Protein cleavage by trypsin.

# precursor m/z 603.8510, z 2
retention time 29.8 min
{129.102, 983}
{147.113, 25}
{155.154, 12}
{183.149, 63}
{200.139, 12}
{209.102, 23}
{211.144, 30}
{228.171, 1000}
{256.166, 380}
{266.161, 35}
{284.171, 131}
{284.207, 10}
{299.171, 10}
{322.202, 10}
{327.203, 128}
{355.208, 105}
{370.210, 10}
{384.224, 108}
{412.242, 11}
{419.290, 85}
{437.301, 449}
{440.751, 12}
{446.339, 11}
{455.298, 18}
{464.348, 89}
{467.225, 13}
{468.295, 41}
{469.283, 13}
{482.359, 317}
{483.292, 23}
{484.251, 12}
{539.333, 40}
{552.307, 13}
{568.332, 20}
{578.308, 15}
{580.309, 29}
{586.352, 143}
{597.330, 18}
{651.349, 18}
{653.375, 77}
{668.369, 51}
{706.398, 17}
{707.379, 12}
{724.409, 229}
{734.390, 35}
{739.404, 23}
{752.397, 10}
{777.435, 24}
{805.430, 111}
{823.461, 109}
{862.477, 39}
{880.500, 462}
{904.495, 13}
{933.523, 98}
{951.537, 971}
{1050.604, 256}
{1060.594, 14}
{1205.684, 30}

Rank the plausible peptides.
  [+57.0215]-VVAGVANALAHK - 85%

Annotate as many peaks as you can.
129.102 a1, 147.113 y1, 209.102 internal AH, 228.171 a2, 256.166 b2, 266.161 y2-H2O, 284.171 y2, 299.171 internal NAL, 327.203 b3, 355.208 y3, 370.210 internal ANAL, 384.224 b4, 412.242 y8++, 440.751 y9++, 455.298 a5, 468.295 y4, 483.292 b5, 539.333 y5, 651.349 b7-NH3, 653.375 y6, 668.369 b7, 707.379 y7-NH3, 724.409 y7, 739.404 b8, 880.500 y9, 951.537 y10, 1050.604 y11, 1060.594 b11

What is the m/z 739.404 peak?
Peak m/z 739.404 -> b8: the first 8 residues (VVAGVANA), charge 1+.

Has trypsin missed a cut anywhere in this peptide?
The peptide contains none.

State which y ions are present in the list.
y1, y2, y3, y4, y5, y6, y7, y8, y9, y10 and y11.